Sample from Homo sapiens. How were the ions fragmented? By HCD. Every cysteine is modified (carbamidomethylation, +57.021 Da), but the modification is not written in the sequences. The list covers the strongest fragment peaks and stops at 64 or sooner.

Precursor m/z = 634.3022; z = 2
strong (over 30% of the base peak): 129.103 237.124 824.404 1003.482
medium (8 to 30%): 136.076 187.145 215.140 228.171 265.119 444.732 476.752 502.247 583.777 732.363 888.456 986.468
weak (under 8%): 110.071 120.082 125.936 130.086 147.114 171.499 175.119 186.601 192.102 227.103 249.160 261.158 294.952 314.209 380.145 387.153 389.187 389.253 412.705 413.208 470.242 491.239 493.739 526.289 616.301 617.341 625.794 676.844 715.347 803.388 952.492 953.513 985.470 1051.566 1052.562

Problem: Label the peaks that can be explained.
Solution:
  147.11 y1 +K
  261.16 y2 +N
  389.25 y3 +K
  617.34 y5 +NN
  732.36 y6 +D
  888.46 y8 +GV
  444.73 y8(2+)
  1003.48 y9 +N[Deamidated]
  502.25 y9(2+)
  583.78 y10(2+) +Y
  265.12 b2 +TY
  380.15 b3 +N[Deamidated]
  129.10 y1-18
  130.09 y1-17
  715.35 y6-17
  985.47 y9-18
  986.47 y9-17
  237.12 a2
  625.79 precursor-17(2+)
  387.15 int N[Deamidated]GVD
  136.08 immonium Y

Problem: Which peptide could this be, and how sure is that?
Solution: TYN[Deamidated]GVDNNKNK
Conf.: very strong
Next best: -

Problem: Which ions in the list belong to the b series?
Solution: b2 and b3.